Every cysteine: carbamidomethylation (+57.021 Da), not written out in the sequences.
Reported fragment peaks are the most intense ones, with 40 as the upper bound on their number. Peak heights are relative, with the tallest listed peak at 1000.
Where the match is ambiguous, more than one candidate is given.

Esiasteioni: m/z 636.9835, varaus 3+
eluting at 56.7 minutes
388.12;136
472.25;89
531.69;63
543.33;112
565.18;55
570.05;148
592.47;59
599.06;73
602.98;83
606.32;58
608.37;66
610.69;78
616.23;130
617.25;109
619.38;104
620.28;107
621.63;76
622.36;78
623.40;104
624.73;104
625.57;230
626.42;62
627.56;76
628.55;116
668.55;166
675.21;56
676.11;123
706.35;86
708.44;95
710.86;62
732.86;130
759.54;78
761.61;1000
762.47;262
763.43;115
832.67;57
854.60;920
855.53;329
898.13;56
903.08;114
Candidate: NSWGESWGNKGYALLAR
Certainty: very high
Also possible: none in contention
PTMs: none; Chemical formula: C86H125N25O25; Precursor mass error: +0.4 ppm; Intensity explained: 52%; Bond coverage: 11 of 16; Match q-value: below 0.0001; Taxon: Mus musculus; Measured neutral mass: 1907.929 Da
What each peak is: b3 388.12, y4 472.25, y10 2+ 531.69, y5 543.33, y15 3+ 570.05, y11 2+ 624.73, y12 2+ 668.55, y6 706.35, y13 2+ 732.86, y14 2+ 761.61, y7 763.43, y15 2+ 854.60, y16 2+ 898.13

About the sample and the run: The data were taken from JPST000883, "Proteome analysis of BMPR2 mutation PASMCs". This sample is of Mus musculus origin. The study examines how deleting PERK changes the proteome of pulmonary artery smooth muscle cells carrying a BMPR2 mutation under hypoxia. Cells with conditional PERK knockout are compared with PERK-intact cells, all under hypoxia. Sample conditions: material: pulmonary artery smooth muscle cells; genotype: BMPR2 mutant, PERK conditional knockout; treatment: hypoxia. The proteins had been digested by trypsin. Measurements were performed with Orbitrap Fusion ETD as the instrument. MS2 resolution: low (0.5 m/z tolerance).